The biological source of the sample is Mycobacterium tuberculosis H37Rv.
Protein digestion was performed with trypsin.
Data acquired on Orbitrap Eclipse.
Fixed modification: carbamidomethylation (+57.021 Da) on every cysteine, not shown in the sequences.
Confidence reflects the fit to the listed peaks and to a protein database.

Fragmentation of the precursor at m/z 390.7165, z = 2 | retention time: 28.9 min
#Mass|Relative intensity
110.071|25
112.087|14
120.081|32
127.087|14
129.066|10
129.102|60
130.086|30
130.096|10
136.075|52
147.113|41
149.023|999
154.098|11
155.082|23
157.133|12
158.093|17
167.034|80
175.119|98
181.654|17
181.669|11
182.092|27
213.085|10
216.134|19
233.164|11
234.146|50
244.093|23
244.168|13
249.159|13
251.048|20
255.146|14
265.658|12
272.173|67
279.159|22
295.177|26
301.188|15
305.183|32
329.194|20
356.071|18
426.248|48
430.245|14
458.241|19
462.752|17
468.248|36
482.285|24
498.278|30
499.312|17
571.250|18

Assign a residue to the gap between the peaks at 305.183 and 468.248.
Subtraction gives 163.065, which matches the residue mass of tyrosine (Y) (163.063).

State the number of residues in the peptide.
It contains 7 residues.

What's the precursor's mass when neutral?
779.418 Da, obtained as 2 × (m/z − 1.00728).

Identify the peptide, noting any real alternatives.
1. QALYASK	98%

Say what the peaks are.
y1-H2O 129.102, Y immonium 136.075, y2 234.146, y1 147.113, y4 468.248, y3 305.183, y1-NH3 130.086, b2-H2O 182.092, b3-H2O 295.177, b4-H2O 458.241, y2-H2O 216.134

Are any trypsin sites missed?
Missed sites: 0.

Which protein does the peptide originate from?
6-phosphogluconate dehydrogenase, decarboxylating (gnd1, Q79FJ2), residues 333 to 339.